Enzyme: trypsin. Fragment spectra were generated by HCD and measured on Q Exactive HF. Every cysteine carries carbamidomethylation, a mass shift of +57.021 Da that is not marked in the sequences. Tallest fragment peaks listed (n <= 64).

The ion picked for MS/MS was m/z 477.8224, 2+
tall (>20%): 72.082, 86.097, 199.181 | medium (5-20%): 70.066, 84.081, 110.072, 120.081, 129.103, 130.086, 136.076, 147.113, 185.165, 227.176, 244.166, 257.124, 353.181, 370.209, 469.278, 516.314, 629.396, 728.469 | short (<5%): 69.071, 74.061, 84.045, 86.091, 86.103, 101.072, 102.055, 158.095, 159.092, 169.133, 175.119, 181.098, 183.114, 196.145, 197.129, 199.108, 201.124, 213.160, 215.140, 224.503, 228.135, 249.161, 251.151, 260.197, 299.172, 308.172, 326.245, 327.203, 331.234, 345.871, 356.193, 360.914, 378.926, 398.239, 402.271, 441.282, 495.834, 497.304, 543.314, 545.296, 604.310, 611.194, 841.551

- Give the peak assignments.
  147.113 (y1 +K) | 260.197 (y2 +I) | 331.234 (y3 +A) | 402.271 (y4 +A) | 516.314 (y5 +N) | 629.396 (y6 +L) | 728.469 (y7 +V) | 841.551 (y8 +I) | 227.176 (b2 +LI) | 326.245 (b3 +V) | 129.103 (y1-H2O) | 130.086 (y1-NH3) | 199.181 (a2) | 185.165 (internal-IV-CO) | 213.160 (internal-IV) | 228.135 (internal-LN) | 257.124 (internal-NAA) | 299.172 (internal-LNA) | 327.203 (internal-VLN) | 370.209 (internal-LNAA) | 398.239 (internal-VLNA) | 72.082 (imm(V)) | 84.081 (imm(K-NH3)) | 86.097 (imm(L/I))

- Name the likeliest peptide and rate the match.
  - LIVLNAAIK: 0.99

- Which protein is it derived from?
  Uncharacterized protein (SMACR_07559, A0A8S8ZYA4), residues 328 to 336.